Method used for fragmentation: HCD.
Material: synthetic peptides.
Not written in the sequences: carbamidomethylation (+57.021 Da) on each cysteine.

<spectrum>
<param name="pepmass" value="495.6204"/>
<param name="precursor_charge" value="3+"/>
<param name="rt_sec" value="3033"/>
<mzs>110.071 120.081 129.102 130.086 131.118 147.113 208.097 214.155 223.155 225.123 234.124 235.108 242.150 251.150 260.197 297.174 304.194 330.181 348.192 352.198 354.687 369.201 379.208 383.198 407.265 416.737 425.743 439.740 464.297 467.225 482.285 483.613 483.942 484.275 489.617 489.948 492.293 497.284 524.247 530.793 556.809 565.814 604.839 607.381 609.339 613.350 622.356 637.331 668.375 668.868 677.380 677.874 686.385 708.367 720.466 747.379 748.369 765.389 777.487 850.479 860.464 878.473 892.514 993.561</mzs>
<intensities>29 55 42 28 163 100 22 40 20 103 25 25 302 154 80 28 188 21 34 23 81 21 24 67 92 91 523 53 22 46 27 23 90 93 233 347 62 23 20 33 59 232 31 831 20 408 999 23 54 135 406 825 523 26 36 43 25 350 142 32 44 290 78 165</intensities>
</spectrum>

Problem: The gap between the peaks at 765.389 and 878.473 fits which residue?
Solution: The step is 113.084; leucine or isoleucine (L/I) has residue mass 113.084 and matches it.

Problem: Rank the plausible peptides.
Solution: {"LQLHTDGILSFLK": 0.99}

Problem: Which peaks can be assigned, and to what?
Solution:
m/z 110.07: imm. H
m/z 120.08: imm. F
m/z 129.10: y1-H2O
m/z 130.09: y1-NH3
m/z 147.11: y1
m/z 214.16: a2
m/z 223.16: internal LH-CO
m/z 225.12: b2-NH3
m/z 235.11: internal SF
m/z 242.15: b2
m/z 251.15: internal LH
m/z 260.20: y2
m/z 297.17: b5++
m/z 304.19: y5++
m/z 330.18: internal LSF-H2O
m/z 348.19: internal LSF
m/z 352.20: internal LHT
m/z 354.69: b6++
m/z 379.21: internal QLH
m/z 383.20: b7++
m/z 407.27: y3
m/z 439.74: b8++
m/z 464.30: a4
m/z 467.23: internal LHTD
m/z 489.62: prec-H2O+++
m/z 489.95: prec-NH3+++
m/z 492.29: b4
m/z 497.28: y9++
m/z 530.79: b10-H2O++
m/z 556.81: y10-H2O++
m/z 565.81: y10++
m/z 607.38: y5
m/z 613.35: y11-H2O++
m/z 622.36: y11++
m/z 677.38: y12-H2O++
m/z 677.87: y12-NH3++
m/z 686.39: y12++
m/z 708.37: b6
m/z 720.47: y6
m/z 747.38: b7-H2O
m/z 748.37: b7-NH3
m/z 765.39: b7
m/z 777.49: y7
m/z 850.48: a8
m/z 860.46: b8-H2O
m/z 878.47: b8
m/z 892.51: y8
m/z 993.56: y9

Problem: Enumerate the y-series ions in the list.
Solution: y1, y2, y3, y5, y6, y7, y8, y9, y10, y11 and y12.

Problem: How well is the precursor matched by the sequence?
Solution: The calculated m/z comes out at 495.6206, for an error of -0.3 ppm.

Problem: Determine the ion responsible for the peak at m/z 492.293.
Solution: Peak at m/z 492.293, assigned b4: the first 4 residues (LQLH), charge 1+.